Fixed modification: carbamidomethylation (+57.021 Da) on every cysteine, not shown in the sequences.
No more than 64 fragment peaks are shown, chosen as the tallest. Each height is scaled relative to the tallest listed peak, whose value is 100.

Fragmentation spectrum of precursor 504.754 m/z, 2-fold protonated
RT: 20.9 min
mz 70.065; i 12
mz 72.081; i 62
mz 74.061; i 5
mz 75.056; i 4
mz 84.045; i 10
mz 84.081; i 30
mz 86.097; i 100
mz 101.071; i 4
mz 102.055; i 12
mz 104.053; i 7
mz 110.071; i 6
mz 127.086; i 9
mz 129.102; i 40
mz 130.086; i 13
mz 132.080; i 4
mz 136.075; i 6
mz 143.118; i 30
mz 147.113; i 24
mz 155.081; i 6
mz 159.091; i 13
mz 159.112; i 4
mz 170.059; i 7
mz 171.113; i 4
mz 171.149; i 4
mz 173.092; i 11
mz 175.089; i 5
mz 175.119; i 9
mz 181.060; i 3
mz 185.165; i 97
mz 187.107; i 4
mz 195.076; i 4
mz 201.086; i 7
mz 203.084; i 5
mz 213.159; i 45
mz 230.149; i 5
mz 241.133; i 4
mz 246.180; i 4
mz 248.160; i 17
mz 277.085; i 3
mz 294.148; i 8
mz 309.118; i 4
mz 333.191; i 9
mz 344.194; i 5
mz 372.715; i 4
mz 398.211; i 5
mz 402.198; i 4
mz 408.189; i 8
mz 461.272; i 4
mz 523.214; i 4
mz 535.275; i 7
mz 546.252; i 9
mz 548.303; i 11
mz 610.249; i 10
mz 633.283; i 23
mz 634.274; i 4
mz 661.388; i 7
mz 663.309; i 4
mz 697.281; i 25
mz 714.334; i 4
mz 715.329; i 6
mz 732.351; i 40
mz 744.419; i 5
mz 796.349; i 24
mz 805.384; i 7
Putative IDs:
#1 LVVSSDNM[Oxidation]K	99%
Modifications: oxidation on M8 | Elemental formula: C41H73N11O16S | Theoretical neutral mass: 1007.4957 Da | Cleavages seen: 7 of 8 | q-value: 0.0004 | Neutral mass: 1007.493 Da
Ion assignments: y1 at 147.113 | y2 at 294.148 | y3 at 408.189 | y4 at 523.214 | y5 at 610.249 | y6 at 697.281 | y7 at 796.349 | b2 at 213.159 | y1-H2O at 129.102 | y1-NH3 at 130.086 | y2-CH4SO at 230.149 | y3-CH4SO at 344.194 | y5-CH4SO at 546.252 | y6-CH4SO at 633.283 | y7-CH4SO at 732.351 | a2 at 185.165 | int. VS-CO at 159.112 | int. VS at 187.107 | immonium V at 72.081 | immonium K-NH3 at 84.081 | immonium L/I at 86.097 | immonium M at 104.053

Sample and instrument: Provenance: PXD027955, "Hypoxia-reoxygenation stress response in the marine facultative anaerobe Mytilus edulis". Sample: Mytilus edulis. The sample was digested using trypsin. Instrument: Q Exactive.